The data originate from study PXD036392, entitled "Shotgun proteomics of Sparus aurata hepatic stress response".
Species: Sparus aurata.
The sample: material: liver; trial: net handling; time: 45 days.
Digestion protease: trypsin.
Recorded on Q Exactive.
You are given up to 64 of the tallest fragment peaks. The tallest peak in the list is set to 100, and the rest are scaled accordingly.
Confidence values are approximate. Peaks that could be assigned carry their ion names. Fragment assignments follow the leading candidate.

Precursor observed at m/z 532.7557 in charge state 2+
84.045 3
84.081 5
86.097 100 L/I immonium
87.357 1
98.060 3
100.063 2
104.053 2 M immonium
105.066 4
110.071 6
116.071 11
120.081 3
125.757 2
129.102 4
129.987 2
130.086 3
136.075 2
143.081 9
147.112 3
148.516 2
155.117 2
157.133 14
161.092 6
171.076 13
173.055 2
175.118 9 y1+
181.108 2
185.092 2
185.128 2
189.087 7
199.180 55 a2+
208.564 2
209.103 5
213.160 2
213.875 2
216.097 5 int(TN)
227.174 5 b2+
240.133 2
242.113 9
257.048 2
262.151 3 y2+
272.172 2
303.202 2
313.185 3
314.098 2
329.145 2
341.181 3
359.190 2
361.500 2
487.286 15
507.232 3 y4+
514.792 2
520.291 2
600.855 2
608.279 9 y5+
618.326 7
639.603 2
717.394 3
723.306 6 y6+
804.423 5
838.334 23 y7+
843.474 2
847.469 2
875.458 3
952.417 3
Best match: LIDDTNMSR
Estimated probability: 99%
Close rivals: n/a
Chemical formula: C42H73N13O17S; Precursor mass error: +0.0 ppm; Bond coverage: 6 of 8; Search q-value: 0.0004; Protein match: Keratin 18a, tandem duplicate 1 (LOC115585319, A0A671U6B7); Taxon: Sparus aurata; Neutral mass: 1063.497 Da